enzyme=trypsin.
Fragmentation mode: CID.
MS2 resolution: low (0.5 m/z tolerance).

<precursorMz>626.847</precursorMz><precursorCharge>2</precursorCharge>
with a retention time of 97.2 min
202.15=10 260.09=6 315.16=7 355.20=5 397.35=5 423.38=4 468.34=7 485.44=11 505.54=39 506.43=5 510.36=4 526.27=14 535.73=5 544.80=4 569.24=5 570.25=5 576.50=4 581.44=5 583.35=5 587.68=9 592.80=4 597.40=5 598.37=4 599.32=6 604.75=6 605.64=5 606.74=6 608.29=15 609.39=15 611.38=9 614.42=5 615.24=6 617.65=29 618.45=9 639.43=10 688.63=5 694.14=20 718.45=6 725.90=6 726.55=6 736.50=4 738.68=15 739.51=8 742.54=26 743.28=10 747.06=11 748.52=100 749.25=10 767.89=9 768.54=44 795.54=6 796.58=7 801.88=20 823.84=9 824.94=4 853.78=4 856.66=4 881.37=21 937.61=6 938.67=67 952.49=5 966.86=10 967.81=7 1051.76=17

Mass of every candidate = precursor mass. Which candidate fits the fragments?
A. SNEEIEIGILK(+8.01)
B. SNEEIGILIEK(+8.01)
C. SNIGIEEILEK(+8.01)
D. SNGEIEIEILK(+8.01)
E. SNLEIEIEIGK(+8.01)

C.

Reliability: high, 99%
Fragment matches: 202.15 [b(2)]; 315.16 [b(3)]; 355.20 [b(4)-17]; 397.35 [y(3)]; 468.34 [b(5)-17]; 485.44 [b(5)]; 510.36 [y(4)]; 526.27 [y(9)^2+]; 597.40 [b(6)-17]; 614.42 [b(6)]; 639.43 [y(5)]; 726.55 [b(7)-17]; 743.28 [b(7)]; 768.54 [y(6)]; 856.66 [b(8)]; 881.37 [y(7)]; 938.67 [y(8)]; 952.49 [b(9)-17]; 1051.76 [y(9)]